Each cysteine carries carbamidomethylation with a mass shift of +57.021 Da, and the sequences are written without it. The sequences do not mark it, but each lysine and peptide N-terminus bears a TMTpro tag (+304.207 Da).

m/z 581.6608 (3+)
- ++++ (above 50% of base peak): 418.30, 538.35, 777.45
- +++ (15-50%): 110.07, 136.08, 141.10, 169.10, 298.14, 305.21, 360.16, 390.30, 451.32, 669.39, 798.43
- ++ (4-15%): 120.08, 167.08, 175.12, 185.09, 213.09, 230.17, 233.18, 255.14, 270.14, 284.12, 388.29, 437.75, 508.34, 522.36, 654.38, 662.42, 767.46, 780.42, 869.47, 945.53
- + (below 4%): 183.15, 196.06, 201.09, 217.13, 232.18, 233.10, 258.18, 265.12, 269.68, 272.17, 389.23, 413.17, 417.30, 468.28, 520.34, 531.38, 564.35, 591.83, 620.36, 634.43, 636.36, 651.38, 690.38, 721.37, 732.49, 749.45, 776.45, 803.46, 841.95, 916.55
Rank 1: IPFDPAEMSK
Probability correct: 99%
Precursor mass error: +2.1 ppm | Source protein: Antiviral innate immune response receptor RIG-I (RIGI, O95786) | Location: 916-925 | Measured neutral mass: 1741.961 Da
Marked peaks: Imm-F 120.08, int PA-28 141.10, int PA 169.10, int DP-28 185.09, int AE 201.09, int DP 213.09, y2^2+ 269.68, int DPA 284.12, int PAE 298.14, cleaved tag 305.21, int PFD 360.16, a1 390.30, int DPAE 413.17, b1 418.30, y1 451.32, y2-18 520.34, y2 538.35, a3 634.43, y3-18 651.38, b3 662.42, y3 669.39, a4 749.45, b4 777.45, y4-18 780.42, y4 798.43, y5 869.47, b6 945.53

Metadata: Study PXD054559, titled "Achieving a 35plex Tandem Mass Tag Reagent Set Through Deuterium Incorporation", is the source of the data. Taxonomy: Homo sapiens. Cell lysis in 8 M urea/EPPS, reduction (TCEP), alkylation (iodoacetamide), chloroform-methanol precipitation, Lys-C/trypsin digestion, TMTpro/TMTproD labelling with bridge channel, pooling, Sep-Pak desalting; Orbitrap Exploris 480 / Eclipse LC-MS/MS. The sample: material: cells. Digestion: trypsin. Dissociation method: HCD.